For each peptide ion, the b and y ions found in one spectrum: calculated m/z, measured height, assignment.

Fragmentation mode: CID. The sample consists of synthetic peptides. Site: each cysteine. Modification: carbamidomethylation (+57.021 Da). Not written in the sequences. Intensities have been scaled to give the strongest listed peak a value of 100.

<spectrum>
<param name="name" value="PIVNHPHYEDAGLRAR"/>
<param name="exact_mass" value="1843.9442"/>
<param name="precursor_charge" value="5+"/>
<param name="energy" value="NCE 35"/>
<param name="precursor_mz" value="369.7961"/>
<mz>172.452 175.119 191.459 201.632 211.144 215.138 246.156 258.174 265.814 281.161 286.685 296.495 310.213 320.168 322.204 329.687 350.849 363.182 379.717 398.217 401.524 424.255 425.204 428.886 444.211 444.238 474.573 479.748 481.905 512.587 515.341 525.770 544.270 545.610 557.618 561.314 572.363 583.304 594.299 601.783 637.302 642.826 643.400 658.367 665.812 722.354 758.427 795.426</mz>
<intensity>1 2 1 1 8 1 3 3 5 13 13 1 2 3 56 1 54 37 44 37 19 8 4 100 23 23 6 7 1 19 1 22 4 11 3 2 1 1 4 4 1 8 4 1 1 1 1 1</intensity>
<annotation>"y4 3+" "y1" "y5 3+" "y3 2+" "b2" "y6 3+" "y2" "y4 2+" "b7 3+" "b5 2+" "y5 2+" "y8 3+" "b3" "b8 3+" "y6 2+" "b6 2+" "y9 3+" "b9 3+" "y7 2+" "b7 2+" "b10 3+" "b4" "b11 3+" "y11 3+" "b12 3+" "y8 2+" "y12 3+" "b8 2+" "b13 3+" "y13 3+" "y4" "y9 2+" "b9 2+" "y14 3+" "b15 3+" "b5" "y5" "y15 3+" "y10 2+" "b10 2+" "b11 2+" "y11 2+" "y6" "b6" "b12 2+" "b13 2+" "y7" "b7"</annotation>
</spectrum>

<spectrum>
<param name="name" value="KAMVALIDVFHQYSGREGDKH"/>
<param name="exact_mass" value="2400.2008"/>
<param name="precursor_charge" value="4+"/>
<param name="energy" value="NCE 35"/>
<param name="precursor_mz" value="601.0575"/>
<mz>200.103 200.139 251.146 266.800 284.172 293.135 295.811 307.688 331.180 350.165 364.230 371.186 392.851 399.199 409.230 421.744 430.248 438.538 443.212 451.916 456.220 471.278 487.560 501.285 520.583 524.744 535.282 544.812 554.289 558.925 585.263 588.773 596.620 606.322 613.342 614.369 634.315 649.337 657.303 657.994 668.344 677.371 691.017 706.686 727.453 730.837 734.697 741.364 749.384 758.376 758.903 780.371 798.385 802.419 837.885 842.480 885.417 894.427 908.980 941.549 950.969 973.501 986.487 1002.012 1036.021 1048.481 1059.526 1088.617 1101.542 1123.573 1176.539 1225.676 1313.598 1353.735 1559.735 1787.846 1816.953</mz>
<intensity>1 1 1 1 3 1 1 1 1 1 1 1 1 1 1 1 2 2 1 1 1 1 2 2 12 2 2 1 1 2 2 5 1 1 3 4 2 1 5 11 1 3 7 40 2 6 4 1 100 15 15 4 1 1 10 7 1 11 8 2 4 1 8 1 3 1 11 2 1 1 1 1 1 1 1 1 1</intensity>
<annotation>"y3 2+" "b2" "b5 2+" "y7 3+" "y2" "y5 2+" "y8 3+" "b6 2+" "b3" "y9 3+" "b7 2+" "y6 2+" "y10 3+" "y3" "b11 3+" "b8 2+" "b4" "y11 3+" "y8 2+" "b12 3+" "y4" "b9 2+" "y12 3+" "b5" "y13 3+" "y9 2+" "b14 3+" "b10 2+" "b15 3+" "y14 3+" "y5" "y10 2+" "y15 3+" "b16 3+" "b11 2+" "b6" "y16 3+" "b17 3+" "y11 2+" "y17 3+" "b18 3+" "b12 2+" "y18 3+" "b19 3+" "b7" "y12 2+" "y19 3+" "y6" "b20 3+" "y20 3+" "b13 2+" "y13 2+" "y7" "b14 2+" "y14 2+" "b8" "y8" "y15 2+" "b16 2+" "b9" "y16 2+" "b17 2+" "y17 2+" "b18 2+" "y18 2+" "y9" "b19 2+" "b10" "y19 2+" "b20 2+" "y10" "b11" "y11" "b12" "y13" "y15" "b16"</annotation>
</spectrum>

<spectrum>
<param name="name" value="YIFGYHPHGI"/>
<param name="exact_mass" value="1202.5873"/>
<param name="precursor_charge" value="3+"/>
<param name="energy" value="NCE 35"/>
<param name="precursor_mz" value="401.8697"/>
<mz>132.102 189.123 212.121 277.155 280.651 326.182 390.693 391.187 423.235 424.223 464.227 481.245 508.243 520.769 536.754 560.294 644.308 723.357 780.379 781.367 927.447</mz>
<intensity>1 1 1 12 1 1 5 5 2 1 100 1 1 14 4 1 1 1 1 1 1</intensity>
<annotation>"y1" "y2" "y4 2+" "b2" "y5 2+" "y3" "y7 2+" "b6 2+" "y4" "b3" "y8 2+" "b4" "b8 2+" "y9 2+" "b9 2+" "y5" "b5" "y6" "y7" "b6" "y8"</annotation>
</spectrum>

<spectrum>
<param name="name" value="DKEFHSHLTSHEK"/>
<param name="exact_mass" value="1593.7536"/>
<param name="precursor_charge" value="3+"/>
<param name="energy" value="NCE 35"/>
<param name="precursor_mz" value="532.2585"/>
<mz>187.090 207.111 244.129 276.155 329.153 357.693 373.172 413.214 426.222 441.199 469.738 497.741 500.246 520.240 538.268 548.265 591.781 601.294 611.802 657.299 660.310 676.323 714.378 724.831 740.371 744.331 851.437 881.390 938.469 994.474 1075.528 1095.522 1182.554 1222.596</mz>
<intensity>1 1 4 3 1 2 6 2 8 11 11 15 7 100 3 2 1 19 16 5 10 60 14 24 1 2 3 1 3 1 1 1 1 1</intensity>
<annotation>"b3 2+" "y3 2+" "b2" "y2" "b5 2+" "y6 2+" "b3" "y3" "y7 2+" "b7 2+" "y8 2+" "b8 2+" "y4" "b4" "y9 2+" "b9 2+" "b10 2+" "y5" "y10 2+" "b5" "b11 2+" "y11 2+" "y6" "b12 2+" "y12 2+" "b6" "y7" "b7" "y8" "b8" "y9" "b9" "b10" "y10"</annotation>
</spectrum>